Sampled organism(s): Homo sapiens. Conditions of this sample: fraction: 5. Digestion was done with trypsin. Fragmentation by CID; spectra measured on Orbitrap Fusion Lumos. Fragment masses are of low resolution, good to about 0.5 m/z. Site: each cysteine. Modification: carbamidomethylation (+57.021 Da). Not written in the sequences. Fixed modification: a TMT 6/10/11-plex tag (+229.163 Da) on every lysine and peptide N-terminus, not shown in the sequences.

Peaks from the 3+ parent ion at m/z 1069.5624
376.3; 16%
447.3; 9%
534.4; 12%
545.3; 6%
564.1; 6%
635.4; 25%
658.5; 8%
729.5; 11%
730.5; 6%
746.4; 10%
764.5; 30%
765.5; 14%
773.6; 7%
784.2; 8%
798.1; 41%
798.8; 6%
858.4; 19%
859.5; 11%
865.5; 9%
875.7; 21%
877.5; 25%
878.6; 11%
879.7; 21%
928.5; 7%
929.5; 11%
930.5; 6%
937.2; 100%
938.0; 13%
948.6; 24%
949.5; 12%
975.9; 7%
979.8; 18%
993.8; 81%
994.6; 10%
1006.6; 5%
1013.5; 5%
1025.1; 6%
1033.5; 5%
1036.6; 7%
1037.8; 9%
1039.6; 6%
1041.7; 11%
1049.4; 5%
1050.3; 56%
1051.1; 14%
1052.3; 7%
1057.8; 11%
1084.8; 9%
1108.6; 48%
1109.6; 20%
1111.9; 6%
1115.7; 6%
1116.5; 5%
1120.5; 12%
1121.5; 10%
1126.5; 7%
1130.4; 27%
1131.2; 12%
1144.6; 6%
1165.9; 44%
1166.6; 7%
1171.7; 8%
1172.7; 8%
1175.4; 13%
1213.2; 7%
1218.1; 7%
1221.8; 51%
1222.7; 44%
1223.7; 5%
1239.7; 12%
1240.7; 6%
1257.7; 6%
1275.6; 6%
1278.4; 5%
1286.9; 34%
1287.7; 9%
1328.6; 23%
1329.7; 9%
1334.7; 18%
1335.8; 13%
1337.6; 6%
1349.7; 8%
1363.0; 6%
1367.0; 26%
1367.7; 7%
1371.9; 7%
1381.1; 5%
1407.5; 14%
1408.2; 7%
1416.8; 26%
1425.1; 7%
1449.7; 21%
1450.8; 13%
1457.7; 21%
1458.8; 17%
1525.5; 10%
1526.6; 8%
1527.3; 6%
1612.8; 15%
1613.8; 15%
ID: EVSLAEAQSLAEHYDILCAIETSAK
Confidence: 99%
Modified residues: only the fixed ones
Formula: C134[13C]8H230N32[15N]2O47S
Mass error: +2.2 ppm
Matched intensity: 63%
Backbone bonds with an ion: 20 of 24
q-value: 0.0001
From protein: Ras-related protein Rab-43 (RAB43, Q86YS6)
Protein positions: 140-164
Species: Homo sapiens
Measured neutral mass: 3205.665 Da
Order not shown by the fragments: E1-S3, Q8-S9, A11-E12
Ion assignments: y1 376.3, y2 447.3, y3 534.4, b3 545.3, y4 635.4, b4 658.5, b5 729.5, b5+i 730.5, y5-H2O 746.4, y5 764.5, y5+i 765.5, b13²⁺ 798.1, b6 858.4, y13²⁺ 875.7, y6 877.5, y6+i 878.6, b14²⁺ 879.7, b7 929.5, b15²⁺ 937.2, y7 948.6, y7+i 949.5, b16²⁺ 993.8, b8-H2O 1039.6, b17²⁺ 1050.3, y8 1108.6, y8+i 1109.6, b9-H2O 1126.5, b9 1144.6, b19²⁺ 1165.9, y19²⁺ 1175.4, b20-H2O²⁺ 1213.2, y9 or b20²⁺ 1221.8, b10-H2O or y20²⁺ 1239.7, b10 1257.7, y21²⁺ 1275.6, b21²⁺ 1286.9, y10 1334.7, y10+i 1335.8, y11 1449.7, y11+i 1450.8, b12 1457.7, b12+i 1458.8, y12 1612.8, y12+i 1613.8